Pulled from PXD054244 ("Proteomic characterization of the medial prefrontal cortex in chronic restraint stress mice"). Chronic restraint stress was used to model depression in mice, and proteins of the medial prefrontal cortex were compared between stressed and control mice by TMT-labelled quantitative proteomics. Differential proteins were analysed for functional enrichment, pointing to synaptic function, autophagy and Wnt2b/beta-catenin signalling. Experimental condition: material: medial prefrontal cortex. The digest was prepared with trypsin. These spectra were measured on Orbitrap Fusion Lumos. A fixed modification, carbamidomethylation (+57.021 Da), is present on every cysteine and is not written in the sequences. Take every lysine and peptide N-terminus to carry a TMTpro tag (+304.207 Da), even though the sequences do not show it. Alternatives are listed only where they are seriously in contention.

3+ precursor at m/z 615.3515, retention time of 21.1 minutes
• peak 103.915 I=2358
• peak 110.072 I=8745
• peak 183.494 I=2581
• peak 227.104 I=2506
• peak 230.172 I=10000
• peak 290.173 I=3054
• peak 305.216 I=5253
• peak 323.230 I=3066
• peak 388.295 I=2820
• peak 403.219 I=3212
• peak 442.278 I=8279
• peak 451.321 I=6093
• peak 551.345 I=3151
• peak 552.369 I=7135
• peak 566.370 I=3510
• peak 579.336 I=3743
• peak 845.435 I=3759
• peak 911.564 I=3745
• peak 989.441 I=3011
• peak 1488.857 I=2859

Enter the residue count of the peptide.
A total of 10 residues.

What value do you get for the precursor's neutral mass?
1843.033 Da, obtained as 3 × (m/z − 1.00728).

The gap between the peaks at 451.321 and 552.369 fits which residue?
The gap comes to 101.048. The residue that fits is threonine (T), residue mass 101.048.

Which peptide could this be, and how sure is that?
{"HHPEQPYVTK": 0.99}

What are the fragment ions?
Imm-H 110.072, internal PE 227.104, b2^2 290.173, tag ion 305.216, b4^2 403.219, b1 442.278, y1 451.321, a2 551.345, y2 552.369, b2 579.336, y5 911.564

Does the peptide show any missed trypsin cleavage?
Count: 0.

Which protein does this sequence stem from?
Anion exchange protein 3 (Slc4a3, P16283), residues 1135 to 1144.